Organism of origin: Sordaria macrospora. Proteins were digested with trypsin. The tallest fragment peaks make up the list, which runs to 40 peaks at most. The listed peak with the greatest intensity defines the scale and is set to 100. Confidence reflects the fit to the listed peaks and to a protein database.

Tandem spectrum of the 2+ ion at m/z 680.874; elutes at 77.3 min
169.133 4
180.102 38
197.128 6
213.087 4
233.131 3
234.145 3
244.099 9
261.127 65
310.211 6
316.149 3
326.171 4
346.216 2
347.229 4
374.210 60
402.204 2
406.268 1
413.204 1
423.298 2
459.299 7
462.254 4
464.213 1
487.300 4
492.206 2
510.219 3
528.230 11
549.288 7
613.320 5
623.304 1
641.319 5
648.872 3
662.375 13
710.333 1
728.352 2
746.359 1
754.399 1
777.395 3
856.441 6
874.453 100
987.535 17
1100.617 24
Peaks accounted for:
mz,ion
874.453,y8
261.127,b2
374.210,b3
1100.617,y10
987.535,y9
662.375,y6
528.230,int(PDISD)
459.299,a4
549.288,y5
197.128,b2-CH4SO
310.211,b3-CH4SO
856.441,y8-H2O
641.319,int(PDISDL)
462.254,y4
347.229,y3
487.300,b4
213.087,int(PD)
326.171,int(LPD)
234.145,y2
777.395,y7
648.872,precursor-CH4SO 2+
233.131,a2
316.149,int(DIS)
423.298,b4-CH4SO
346.216,a3
413.204,int(PDIS)
First choice: LM[Oxidation]LLPDISDLSK
Estimated confidence: 99%
Lower-ranked matches: n/a
Mods: oxidation on M2; Monoisotopic mass: 1359.7320 Da; Bonds covered: 9 of 11; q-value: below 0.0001; Protein: Dipeptidyl-peptidase V (SMACR_04565, A0A8S9A5Q7); Residues the ladder does not order: L1-M2, S11-K12